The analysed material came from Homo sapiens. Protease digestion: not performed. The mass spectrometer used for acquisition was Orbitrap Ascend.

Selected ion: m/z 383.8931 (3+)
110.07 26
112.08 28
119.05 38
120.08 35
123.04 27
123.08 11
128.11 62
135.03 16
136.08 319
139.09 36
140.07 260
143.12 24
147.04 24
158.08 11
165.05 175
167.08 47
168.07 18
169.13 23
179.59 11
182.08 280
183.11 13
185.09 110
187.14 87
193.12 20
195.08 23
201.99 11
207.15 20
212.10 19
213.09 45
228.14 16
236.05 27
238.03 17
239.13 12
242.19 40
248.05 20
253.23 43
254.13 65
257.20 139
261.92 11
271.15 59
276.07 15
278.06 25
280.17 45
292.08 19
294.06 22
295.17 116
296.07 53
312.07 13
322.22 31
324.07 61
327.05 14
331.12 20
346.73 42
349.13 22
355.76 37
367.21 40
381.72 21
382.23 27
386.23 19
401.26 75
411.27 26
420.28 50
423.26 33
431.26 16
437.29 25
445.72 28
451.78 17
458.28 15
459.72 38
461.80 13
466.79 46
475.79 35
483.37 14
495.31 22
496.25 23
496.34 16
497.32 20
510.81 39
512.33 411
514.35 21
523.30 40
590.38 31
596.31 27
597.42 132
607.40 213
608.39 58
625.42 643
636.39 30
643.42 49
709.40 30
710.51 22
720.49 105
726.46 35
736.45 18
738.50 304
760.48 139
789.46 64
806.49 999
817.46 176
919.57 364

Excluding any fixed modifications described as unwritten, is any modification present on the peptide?
No.

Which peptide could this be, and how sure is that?
ETINRIKLY (99%)

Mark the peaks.
182.08 [y1 +Y], 295.17 [y2 +L], 423.26 [y3 +K], 346.73 [y5 2+ +RI], 806.49 [y6 +N], 919.57 [y7 +I], 510.81 [y8 2+ +T], 789.46 [y6-NH3], 451.78 [y7-NH3 2+], 213.09 [b2-H2O], 596.31 [b5-H2O], 709.40 [b6-H2O], 475.79 [b8-H2O 2+], 497.32 [internal INRI], 512.33 [internal NRIK], 136.08 [imm. Y]